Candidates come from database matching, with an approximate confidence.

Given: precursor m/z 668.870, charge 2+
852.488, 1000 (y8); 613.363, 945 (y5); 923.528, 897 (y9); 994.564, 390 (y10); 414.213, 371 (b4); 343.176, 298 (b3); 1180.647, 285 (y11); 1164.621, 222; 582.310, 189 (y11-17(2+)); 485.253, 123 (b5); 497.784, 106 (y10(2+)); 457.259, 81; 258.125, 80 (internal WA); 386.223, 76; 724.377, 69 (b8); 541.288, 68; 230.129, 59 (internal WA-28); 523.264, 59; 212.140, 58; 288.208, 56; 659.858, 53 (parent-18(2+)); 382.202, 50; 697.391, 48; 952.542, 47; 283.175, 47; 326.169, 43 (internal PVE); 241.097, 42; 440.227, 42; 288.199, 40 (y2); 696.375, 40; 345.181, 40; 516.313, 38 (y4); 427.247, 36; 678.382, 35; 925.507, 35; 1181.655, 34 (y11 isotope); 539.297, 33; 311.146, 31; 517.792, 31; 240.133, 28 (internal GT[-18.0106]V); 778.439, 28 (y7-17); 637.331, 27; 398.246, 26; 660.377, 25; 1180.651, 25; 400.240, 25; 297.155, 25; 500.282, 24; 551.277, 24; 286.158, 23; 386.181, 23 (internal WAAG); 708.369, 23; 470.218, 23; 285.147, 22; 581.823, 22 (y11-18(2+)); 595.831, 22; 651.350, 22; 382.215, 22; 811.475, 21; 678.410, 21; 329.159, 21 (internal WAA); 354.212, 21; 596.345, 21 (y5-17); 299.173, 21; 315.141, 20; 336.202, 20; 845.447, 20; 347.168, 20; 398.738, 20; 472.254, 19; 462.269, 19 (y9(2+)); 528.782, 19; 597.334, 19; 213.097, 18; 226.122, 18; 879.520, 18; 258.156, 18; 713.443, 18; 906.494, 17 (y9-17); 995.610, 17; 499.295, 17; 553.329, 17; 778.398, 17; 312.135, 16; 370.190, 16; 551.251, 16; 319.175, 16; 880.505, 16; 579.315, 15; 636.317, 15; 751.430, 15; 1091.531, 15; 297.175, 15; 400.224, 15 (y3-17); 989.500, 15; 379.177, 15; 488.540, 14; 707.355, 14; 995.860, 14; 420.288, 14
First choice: GVWAAGT[-18.0106]VPVEIR, fairly confident
Formula: C62H97N17O16
Bond coverage: 7 of 12
Protein: Uncharacterized protein (Amuc_1569, B2ULK3)
Protein positions: 103-115
Protein's organism: Akkermansia muciniphila

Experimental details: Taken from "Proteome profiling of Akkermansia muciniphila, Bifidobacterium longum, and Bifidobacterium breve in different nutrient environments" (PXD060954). The sample was taken from Akkermansia muciniphila ATCC BAA-835. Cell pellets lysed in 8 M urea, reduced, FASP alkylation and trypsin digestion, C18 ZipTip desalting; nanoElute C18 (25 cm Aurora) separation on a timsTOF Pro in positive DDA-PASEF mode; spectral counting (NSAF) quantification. enzyme=trypsin. Tandem mass spectra were obtained on timsTOF Pro.